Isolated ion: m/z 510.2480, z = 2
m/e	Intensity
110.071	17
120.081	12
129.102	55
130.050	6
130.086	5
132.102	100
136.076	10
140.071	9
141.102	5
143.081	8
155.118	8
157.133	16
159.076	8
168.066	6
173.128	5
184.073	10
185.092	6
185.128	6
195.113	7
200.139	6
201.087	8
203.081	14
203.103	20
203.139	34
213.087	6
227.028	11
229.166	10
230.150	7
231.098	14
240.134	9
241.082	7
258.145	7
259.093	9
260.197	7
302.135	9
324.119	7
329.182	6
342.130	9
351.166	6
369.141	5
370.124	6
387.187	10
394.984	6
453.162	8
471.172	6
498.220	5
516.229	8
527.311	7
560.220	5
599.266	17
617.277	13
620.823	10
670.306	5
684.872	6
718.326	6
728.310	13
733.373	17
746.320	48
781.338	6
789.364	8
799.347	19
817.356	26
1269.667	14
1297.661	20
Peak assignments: 132.102 [y1 +I] | 203.139 [y2 +A] | 258.145 [b2 +KE] | 387.187 [b3 +E] | 516.229 [b4 +E] | 617.277 [b5 +T] | 746.320 [b6 +E] | 817.356 [b7 +A] | 185.128 [y2-H2O] | 240.134 [b2-H2O] | 498.220 [b4-H2O] | 599.266 [b5-H2O] | 728.310 [b6-H2O] | 799.347 [b7-H2O] | 230.150 [a2] | 718.326 [a6] | 789.364 [a7] | 302.135 [internal TEA]
Best match: KEEETEAAI, probability 0.99
Mods: none; Elemental formula: C42H70N10O19; Calculated mass: 1018.4819 Da; Precursor error: -0.4 ppm; Intensity explained: 43%; Backbone bonds with an ion: 7 of 8; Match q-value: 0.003

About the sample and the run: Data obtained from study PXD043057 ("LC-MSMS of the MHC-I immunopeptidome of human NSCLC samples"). The sample originates from Homo sapiens. Conditions of this sample: material: lung tumor tissue; clinical group: non-small cell lung carcinoma; extract: MHC class I immunoprecipitation (W6/32), eluted peptides. The workflow contained no protease digestion step. Instrument used: orbitrap.